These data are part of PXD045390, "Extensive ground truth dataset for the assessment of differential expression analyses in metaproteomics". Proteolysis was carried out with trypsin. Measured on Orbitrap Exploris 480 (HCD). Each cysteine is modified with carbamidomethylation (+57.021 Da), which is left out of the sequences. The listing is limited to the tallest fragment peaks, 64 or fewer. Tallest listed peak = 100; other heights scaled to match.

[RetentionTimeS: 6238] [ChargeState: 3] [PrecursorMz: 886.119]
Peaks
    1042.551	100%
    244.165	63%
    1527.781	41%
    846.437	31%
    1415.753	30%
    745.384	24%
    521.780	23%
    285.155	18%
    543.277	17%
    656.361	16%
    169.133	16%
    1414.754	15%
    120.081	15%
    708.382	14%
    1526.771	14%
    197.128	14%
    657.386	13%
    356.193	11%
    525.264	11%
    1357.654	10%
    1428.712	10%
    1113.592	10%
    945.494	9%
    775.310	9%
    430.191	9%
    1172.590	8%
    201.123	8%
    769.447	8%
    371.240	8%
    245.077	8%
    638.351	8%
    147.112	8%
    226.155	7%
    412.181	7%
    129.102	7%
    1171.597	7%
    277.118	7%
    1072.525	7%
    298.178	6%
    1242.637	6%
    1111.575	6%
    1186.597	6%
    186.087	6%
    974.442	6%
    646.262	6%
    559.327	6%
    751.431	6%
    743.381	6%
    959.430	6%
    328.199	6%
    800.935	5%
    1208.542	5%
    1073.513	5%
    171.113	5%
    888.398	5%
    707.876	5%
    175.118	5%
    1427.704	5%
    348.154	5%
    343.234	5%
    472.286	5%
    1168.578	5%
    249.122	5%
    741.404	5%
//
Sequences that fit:
  ISADGVIISGESGIDEAPVTGESTPVR, 0.99
Elemental formula: C112H186N30O44; Theoretical neutral mass: 2655.3239 Da; Matched intensity: 61%; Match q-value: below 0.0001; Taxon: Rhizobium johnstonii; Order taken from the database: I1-S2, A3-V6, S9-E11, G21-E22, P25-V26
Peak assignments: 169.133 (internal-PV-28), 171.113 (internal-GI), 175.118 (y1), 197.128 (internal-PV), 201.123 (b2), 244.165 (a3), 245.077 (internal-DE), 298.178 (internal-PVT), 371.240 (y3), 472.286 (y4), 521.780 (y10^2+), 525.264 (b6-18), 543.277 (b6), 559.327 (y5), 638.351 (b7-18), 656.361 (b7), 745.384 (y7), 751.431 (b8-18), 769.447 (b8), 846.437 (y8), 945.494 (y9), 1042.551 (b11), 1111.575 (b12-18), 1113.592 (y11), 1168.578 (b13-18), 1186.597 (b13), 1242.637 (y12), 1357.654 (y13), 1527.781 (y15)